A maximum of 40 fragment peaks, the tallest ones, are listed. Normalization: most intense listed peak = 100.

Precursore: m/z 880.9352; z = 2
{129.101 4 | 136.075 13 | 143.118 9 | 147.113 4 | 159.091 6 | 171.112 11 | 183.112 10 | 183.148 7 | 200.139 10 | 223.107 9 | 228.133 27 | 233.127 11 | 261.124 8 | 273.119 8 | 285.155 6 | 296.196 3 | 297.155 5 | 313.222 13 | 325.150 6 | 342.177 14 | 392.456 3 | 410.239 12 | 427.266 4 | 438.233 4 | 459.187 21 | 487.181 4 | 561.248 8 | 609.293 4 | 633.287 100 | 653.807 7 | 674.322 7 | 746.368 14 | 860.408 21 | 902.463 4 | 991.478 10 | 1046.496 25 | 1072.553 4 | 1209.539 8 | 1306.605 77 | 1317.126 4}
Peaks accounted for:
m/z 147.113: y1
m/z 633.287: y5
m/z 746.368: y6
m/z 860.408: y7
m/z 1046.496: y8
m/z 1209.539: y9
m/z 1306.605: y10
m/z 653.807: y10^2
m/z 171.112: b2
m/z 228.133: b3
m/z 129.101: y1-H2O
m/z 438.233: b5-NH3
m/z 143.118: a2
m/z 200.139: a3
m/z 233.127: internal PY-CO
m/z 261.124: internal PY
m/z 285.155: internal GLN
m/z 342.177: internal GGLN
m/z 487.181: internal PD[Dehydrated]EY
m/z 561.248: internal NPYW
m/z 136.075: immonium Y
m/z 159.091: immonium W
Top candidate: LGGLNPYWNIPD[Dehydrated]EYK [60%]; or LGGLNPYWNIPDE[Dehydrated]YK [20%]
The doubt is over which residue is modified.
Source protein: Protein involved in gliding motility SprC (SAMN05444388_108160, A0A1M5RIS8) | Position in protein: 410-424 | Protein's organism: Flavobacterium johnsoniae

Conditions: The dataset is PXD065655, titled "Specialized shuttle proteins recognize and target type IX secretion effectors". Organism of origin: Flavobacterium johnsoniae. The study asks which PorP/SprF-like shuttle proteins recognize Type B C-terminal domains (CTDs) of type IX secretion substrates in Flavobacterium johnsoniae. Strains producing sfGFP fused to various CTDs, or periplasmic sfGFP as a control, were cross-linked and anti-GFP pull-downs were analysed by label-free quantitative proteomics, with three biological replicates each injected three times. Sample conditions: strain: CJ1827 (streptomycin-resistant derivative of ATCC 17061); material: cell lysate; medium: Casitone Yeast Extract (CYE); extract: anti-GFP co-immunoprecipitation after DSSO cross-linking. Proteolysis: trypsin. Mass spectrometer used: Q Exactive Plus. These are deconvoluted peaks, so an ion of higher charge, the precursor included, can appear at its 1+ m/z.